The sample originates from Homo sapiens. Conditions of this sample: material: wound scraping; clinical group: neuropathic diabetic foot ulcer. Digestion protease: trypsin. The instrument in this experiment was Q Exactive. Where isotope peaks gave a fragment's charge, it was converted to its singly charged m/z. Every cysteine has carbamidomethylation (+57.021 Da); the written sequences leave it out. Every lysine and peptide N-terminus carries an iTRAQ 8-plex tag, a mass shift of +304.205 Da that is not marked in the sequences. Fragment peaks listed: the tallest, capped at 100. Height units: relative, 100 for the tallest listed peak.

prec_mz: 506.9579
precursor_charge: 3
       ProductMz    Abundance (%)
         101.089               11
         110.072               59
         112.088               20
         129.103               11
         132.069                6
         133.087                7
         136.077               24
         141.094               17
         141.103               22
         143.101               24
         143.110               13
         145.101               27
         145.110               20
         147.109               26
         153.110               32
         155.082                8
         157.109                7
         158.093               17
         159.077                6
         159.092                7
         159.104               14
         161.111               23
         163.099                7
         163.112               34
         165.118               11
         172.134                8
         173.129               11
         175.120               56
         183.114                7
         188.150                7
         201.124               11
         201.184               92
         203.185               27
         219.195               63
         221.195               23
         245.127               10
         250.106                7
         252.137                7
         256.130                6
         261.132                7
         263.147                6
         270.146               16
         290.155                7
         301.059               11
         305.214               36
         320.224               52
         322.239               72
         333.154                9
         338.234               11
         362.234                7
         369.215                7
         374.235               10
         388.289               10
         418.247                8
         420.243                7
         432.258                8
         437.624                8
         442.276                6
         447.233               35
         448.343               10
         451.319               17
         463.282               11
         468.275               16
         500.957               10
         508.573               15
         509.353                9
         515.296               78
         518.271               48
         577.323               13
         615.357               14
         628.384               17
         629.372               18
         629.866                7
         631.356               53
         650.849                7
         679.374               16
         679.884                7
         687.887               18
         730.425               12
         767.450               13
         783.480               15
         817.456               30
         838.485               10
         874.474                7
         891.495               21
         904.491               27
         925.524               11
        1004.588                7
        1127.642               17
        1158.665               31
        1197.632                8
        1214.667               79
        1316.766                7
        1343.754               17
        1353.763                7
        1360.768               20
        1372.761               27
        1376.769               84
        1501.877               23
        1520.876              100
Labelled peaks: 175.120 = y1, 418.247 = y4, 515.296 = y5, 628.384 = y6, 1127.642 = y11, 463.282 = b2, 577.323 = b3, 891.495 = b6, 1004.588 = b7, 1158.665 = b9, 629.372 = b10²⁺, 157.109 = y1-H2O, 158.093 = y1-NH3, 245.127 = y2-NH3, 767.450 = y7-NH3, 838.485 = y8-NH3, 925.524 = y9-NH3, 874.474 = b6-NH3, 500.957 = precursor-H2O³⁺, 112.088 = R-NH3 immonium, 305.214 = tag ion
Candidates, best first:
1. SANSARLPGVSR 99%
Chemical formula: C56[13C]7H111N22[15N]O20; Precursor mass error: -4.1 ppm; Explained intensity: 20%; Bonds covered: 9 of 11; Neutral mass: 1517.852 Da; Peptide ends: one end was not made by the enzyme